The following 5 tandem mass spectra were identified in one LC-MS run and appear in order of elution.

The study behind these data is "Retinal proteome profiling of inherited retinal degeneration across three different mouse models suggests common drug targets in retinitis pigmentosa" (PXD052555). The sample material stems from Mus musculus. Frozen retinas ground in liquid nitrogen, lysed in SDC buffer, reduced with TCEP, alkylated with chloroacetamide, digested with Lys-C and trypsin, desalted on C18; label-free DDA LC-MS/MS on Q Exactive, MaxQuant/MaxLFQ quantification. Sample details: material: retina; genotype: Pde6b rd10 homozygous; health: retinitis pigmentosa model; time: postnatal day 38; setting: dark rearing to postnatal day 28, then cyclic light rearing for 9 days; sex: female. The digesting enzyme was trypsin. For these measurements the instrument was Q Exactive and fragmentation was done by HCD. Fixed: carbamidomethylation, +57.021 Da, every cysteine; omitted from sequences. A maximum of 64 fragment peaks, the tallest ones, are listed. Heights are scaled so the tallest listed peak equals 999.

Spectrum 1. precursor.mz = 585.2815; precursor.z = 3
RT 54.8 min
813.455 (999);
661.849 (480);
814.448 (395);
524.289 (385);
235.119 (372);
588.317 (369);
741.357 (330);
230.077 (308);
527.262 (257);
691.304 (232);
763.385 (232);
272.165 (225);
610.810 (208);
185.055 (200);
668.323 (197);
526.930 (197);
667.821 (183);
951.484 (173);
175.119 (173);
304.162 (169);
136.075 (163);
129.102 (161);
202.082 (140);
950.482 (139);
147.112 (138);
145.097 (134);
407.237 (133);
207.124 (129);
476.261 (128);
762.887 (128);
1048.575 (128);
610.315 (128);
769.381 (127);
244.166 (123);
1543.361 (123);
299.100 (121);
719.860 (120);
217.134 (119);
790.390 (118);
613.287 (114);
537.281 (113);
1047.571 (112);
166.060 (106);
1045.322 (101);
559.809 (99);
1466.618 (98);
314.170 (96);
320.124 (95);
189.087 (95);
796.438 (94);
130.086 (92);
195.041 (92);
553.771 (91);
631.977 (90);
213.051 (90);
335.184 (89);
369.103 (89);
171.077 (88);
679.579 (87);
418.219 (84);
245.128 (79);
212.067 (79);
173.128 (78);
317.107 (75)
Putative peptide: DNSDFGAPHPQVQSVR, 99%
Calculated monoisotopic mass: 1752.8180 Da
Protein's organism: Mus musculus
Order not shown by the fragments: D1-N2, P8-H9, P10-V15
Peak identities: y1 175.119 | a2 202.082 | b2-H2O 212.067 | b2-NH3 213.051 | b2 230.077 | b3-H2O 299.100 | b3 317.107 | int(DFG) 320.124 | y7++ 407.237 | y9++ 524.289 | y10++ 559.809 | y11++ 588.317 | y12++ 661.849 | y14++ 762.887 | y14++ M+1 763.385 | y7-NH3 796.438 | y7 813.455 | y9 1047.571 | y9 M+1 1048.575

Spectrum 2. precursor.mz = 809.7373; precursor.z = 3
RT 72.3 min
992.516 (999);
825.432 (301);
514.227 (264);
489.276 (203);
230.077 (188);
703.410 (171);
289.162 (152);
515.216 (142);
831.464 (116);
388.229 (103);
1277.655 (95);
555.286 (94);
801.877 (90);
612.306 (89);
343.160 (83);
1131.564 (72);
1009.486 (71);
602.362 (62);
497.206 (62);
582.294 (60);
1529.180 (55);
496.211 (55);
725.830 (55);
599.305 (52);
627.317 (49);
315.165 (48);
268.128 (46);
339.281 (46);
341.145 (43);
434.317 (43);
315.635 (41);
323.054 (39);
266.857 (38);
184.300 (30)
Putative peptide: YRITYQPSTGEGNEQTITVGGR, 90%
Calculated monoisotopic mass: 2426.1826 Da
Protein's organism: Mus musculus
Order not shown by the fragments: Y1-Q6, P7-E11, G12-E14, G20-R22
Peak identities: y3 289.162 | int(TVGG) 315.165 | int(PSTG) 343.160 | y4 388.229 | y5 489.276 | y6 602.362 | y7 703.410 | b13-NH3++ 725.830 | y16++ 801.877 | b6 825.432 | y8 831.464 | y11 1131.564

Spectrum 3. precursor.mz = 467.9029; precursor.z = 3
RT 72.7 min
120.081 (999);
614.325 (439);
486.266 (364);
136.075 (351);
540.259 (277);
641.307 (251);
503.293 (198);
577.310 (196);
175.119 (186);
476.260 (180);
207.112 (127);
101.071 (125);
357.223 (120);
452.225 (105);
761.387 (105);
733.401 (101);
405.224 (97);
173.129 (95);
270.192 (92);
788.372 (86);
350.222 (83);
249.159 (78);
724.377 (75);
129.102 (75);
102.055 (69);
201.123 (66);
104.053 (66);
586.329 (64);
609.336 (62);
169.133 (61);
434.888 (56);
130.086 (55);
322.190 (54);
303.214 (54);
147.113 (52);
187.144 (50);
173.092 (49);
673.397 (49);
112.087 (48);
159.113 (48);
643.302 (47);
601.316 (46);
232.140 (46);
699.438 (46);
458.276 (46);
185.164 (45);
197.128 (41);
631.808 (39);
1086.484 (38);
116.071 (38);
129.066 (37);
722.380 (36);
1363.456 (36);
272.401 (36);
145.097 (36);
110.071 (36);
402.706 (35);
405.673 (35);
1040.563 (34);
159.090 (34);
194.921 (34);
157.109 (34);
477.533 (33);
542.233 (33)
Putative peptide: RISEQFTAM(ox)FR, 99%
Calculated monoisotopic mass: 1400.6871 Da
Order not shown by the fragments: R1-I2, A8-M9
Peak identities: imm Q 101.071 | imm E 102.055 | imm M 104.053 | imm R-NH3 112.087 | imm F 120.081 | int(TA-CO) 145.097 | y1-H2O 157.109 | int(TA) 173.092 | int(IS-CO) 173.129 | y1 175.119 | int(IS) 201.123 | b2 270.192 | y2 322.190 | b3 357.223 | y3-CH4SO 405.224 | y4-CH4SO 476.260 | b4 486.266 | y4 540.259 | y5-CH4SO 577.310 | a5 586.329 | b5 614.325 | y5 641.307 | y6-CH4SO 724.377 | a6 733.401 | b6 761.387 | y6 788.372

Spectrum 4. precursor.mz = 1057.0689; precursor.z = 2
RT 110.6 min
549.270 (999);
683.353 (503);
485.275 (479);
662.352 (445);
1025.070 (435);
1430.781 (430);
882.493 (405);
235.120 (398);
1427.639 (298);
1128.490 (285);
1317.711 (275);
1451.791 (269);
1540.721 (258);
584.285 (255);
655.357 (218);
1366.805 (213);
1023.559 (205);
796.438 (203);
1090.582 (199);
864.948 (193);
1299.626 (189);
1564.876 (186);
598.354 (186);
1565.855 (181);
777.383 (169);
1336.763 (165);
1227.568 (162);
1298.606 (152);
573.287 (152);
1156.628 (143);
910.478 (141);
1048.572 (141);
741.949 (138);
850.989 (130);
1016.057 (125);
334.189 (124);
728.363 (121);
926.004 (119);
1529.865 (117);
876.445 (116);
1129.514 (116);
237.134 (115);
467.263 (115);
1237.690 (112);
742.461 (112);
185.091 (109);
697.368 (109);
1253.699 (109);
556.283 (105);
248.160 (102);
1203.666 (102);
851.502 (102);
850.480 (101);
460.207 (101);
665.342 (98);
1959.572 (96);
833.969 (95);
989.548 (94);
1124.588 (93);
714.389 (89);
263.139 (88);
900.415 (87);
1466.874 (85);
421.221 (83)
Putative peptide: VYSPHVLNLTLVDLPGM(ox)TK, 99%
Calculated monoisotopic mass: 2112.1289 Da
Protein's organism: Mus musculus
Order not shown by the fragments: V1-Y2, P15-M17, T18-K19
Peak identities: int(SP) 185.091 | int(PH) 235.120 | int(HV) 237.134 | y2 248.160 | b2 263.139 | int(PHV) 334.189 | int(SPHV) 421.221 | y5-CH4SO 485.275 | y5 549.270 | b5 584.285 | y6-CH4SO 598.354 | a6 655.357 | y6 662.352 | b6-H2O 665.342 | b6 683.353 | y7 777.383 | b7 796.438 | y15++ 833.969 | y8 876.445 | y16++ 882.493 | b8 910.478 | y17++ 926.004 | y9 989.548 | b9 1023.559 | precursor-CH4SO++ 1025.070 | precursor-NH3++ 1048.572 | y10 1090.582 | y11 1203.666 | b11 1237.690 | y12 1317.711 | b12 1336.763 | y13 1430.781 | b13 1451.791 | y14 1529.865 | b14 1564.876

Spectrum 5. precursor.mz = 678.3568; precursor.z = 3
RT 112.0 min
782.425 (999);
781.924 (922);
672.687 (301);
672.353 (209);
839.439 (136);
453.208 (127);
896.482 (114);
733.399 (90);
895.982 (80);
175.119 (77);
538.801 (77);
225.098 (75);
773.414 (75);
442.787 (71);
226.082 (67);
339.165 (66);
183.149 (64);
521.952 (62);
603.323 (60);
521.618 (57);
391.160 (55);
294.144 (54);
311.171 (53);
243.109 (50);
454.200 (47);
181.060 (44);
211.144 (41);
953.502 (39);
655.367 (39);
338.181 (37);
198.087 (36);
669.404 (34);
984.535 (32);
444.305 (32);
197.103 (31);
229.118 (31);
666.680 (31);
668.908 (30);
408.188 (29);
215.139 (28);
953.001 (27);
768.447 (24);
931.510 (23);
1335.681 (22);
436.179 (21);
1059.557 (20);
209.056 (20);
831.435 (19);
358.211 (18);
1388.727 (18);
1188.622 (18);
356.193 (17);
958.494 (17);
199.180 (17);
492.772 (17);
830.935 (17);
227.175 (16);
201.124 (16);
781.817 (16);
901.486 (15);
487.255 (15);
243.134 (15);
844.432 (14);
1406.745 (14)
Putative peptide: QNLDPLFEQYINNLRR, 99%
Calculated monoisotopic mass: 2032.0490 Da
Protein's organism: Mus musculus
Order not shown by the fragments: L6-F7, Q9-N13, L14-R15
Peak identities: y1 175.119 | int(PL-CO) 183.149 | int(LD-CO) 201.124 | int(PL) 211.144 | b2-H2O 225.098 | b2-NH3 226.082 | int(LD) 229.118 | b2 243.109 | b3-H2O 338.181 | b3-NH3 339.165 | b3 356.193 | int(PLF) 358.211 | y3 444.305 | b4-H2O 453.208 | int(PLFE) 487.255 | y8++ 538.801 | y9++ 603.323 | y5-NH3 655.367 | precursor-H2O+++ 672.353 | precursor-NH3+++ 672.687 | y11++ 733.399 | y6-NH3 768.447 | y12-NH3++ 773.414 | y12++ 781.924 | y12++ M+1 782.425 | y13++ 839.439 | y14++ 895.982 | y14++ M+1 896.482 | y7-NH3 931.510 | y15++ 953.001 | y15++ M+1 953.502 | y9-NH3 1188.622 | y10-NH3 1335.681